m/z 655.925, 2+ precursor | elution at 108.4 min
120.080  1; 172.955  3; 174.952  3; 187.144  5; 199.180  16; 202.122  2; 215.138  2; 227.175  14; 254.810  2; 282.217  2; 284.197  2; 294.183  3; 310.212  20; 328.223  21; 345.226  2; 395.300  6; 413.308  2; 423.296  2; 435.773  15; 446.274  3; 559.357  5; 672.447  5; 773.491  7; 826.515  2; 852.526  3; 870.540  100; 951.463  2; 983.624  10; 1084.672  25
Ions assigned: 345.226 (y3 +LGR), 446.274 (y4 +T), 559.357 (y5 +L), 672.447 (y6 +I), 773.491 (y7 +T), 870.540 (y8 +P), 435.773 (y8++), 983.624 (y9 +L), 1084.672 (y10 +T), 227.175 (b2 +LL), 328.223 (b3 +T), 852.526 (y8-H2O), 310.212 (b3-H2O), 423.296 (b4-H2O), 199.180 (a2), 187.144 (int(LT-CO)), 215.138 (int(LT))
Peptide: LLTLPTILTLGR - almost certain, 99%
Share of listed intensity explained: 90% | Bond coverage: 8 of 11 | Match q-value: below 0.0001 | Observed mass: 1309.835 Da | Order taken from the database: L10-R12

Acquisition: The sample is from Lathyrus oleraceus. The sample: material: chloroplast membrane fraction; extract: sucrose gradient membrane fraction, in-gel tryptic digest. Digested with trypsin. Spectra were acquired on Orbitrap Eclipse.